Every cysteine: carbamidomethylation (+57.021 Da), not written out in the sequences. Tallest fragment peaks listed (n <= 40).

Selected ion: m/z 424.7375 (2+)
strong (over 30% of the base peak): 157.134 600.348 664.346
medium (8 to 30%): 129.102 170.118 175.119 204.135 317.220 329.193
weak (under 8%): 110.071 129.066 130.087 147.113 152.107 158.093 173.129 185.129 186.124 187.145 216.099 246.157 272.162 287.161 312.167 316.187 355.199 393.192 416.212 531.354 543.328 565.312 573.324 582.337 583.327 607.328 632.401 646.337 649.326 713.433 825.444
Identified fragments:
175.119 → y1
246.157 → y2
393.192 → y3
607.328 → y4
664.346 → y5
185.129 → b2
158.093 → y1-NH3
329.193 → y3-CH4SO
543.328 → y4-CH4SO
600.348 → y5-CH4SO
713.433 → y6-CH4SO
157.134 → a2
ID: AIGK[+86.0368]M[+15.9949]AR
Chance of being right: 0.90
Also possible: none in contention
Chemical formula: C35H65N11O11S
Intensity explained: 65%
Cleavages seen: 5 of 6
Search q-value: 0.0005
Neutral mass: 847.460 Da
Order taken from the database: A1-I2

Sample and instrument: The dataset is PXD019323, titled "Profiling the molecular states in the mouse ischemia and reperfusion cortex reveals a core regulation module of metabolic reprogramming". This sample is of Mus musculus origin. Proteolysis was carried out with trypsin. Instrument: Q Exactive Plus, HCD.